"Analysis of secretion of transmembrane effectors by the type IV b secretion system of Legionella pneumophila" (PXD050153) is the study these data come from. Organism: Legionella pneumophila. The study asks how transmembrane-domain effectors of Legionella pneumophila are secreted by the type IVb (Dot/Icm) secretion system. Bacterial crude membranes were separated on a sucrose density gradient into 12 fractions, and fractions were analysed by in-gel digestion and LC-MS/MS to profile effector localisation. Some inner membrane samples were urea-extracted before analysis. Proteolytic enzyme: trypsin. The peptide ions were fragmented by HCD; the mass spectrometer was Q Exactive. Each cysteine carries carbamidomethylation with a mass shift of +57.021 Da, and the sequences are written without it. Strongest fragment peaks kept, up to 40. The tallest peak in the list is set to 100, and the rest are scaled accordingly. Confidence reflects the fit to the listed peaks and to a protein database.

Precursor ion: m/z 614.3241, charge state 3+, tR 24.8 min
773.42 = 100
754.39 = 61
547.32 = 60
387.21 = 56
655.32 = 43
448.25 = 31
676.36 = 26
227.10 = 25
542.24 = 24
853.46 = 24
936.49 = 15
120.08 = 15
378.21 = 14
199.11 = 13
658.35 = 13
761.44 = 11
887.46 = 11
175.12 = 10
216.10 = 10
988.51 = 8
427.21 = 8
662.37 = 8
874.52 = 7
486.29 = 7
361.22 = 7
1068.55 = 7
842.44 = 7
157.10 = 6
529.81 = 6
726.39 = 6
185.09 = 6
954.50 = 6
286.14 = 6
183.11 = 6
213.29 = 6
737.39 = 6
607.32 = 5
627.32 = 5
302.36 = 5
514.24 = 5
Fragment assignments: 175.12 = y1 +R, 361.22 = y3 +SV, 448.25 = y4 +S, 547.32 = y5 +V, 676.36 = y6 +E, 773.42 = y7 +P, 387.21 = y7^2+, 887.46 = y8 +N, 988.51 = y9 +T, 542.24 = b5, 655.32 = b6 +I, 754.39 = b7 +V, 853.46 = b8 +V, 954.50 = b9 +T, 1068.55 = b10 +N, 658.35 = y6-H2O, 378.21 = y7-H2O^2+, 936.49 = b9-H2O, 514.24 = a5, 627.32 = a6, 726.39 = a7, 199.11 = int(PE-CO), 216.10 = int(TN), 227.10 = int(PE), 120.08 = Imm-F
Ranking:
* FADHAIVVTNPEVSSVR (99%)
Elemental formula: C81H129N23O26; Calculated monoisotopic mass: 1839.9479 Da; Intensity explained: 86%; Cleavages seen: 11 of 16; Species: Legionella pneumophila; Neutral mass: 1839.950 Da; Termini: one end was not made by the enzyme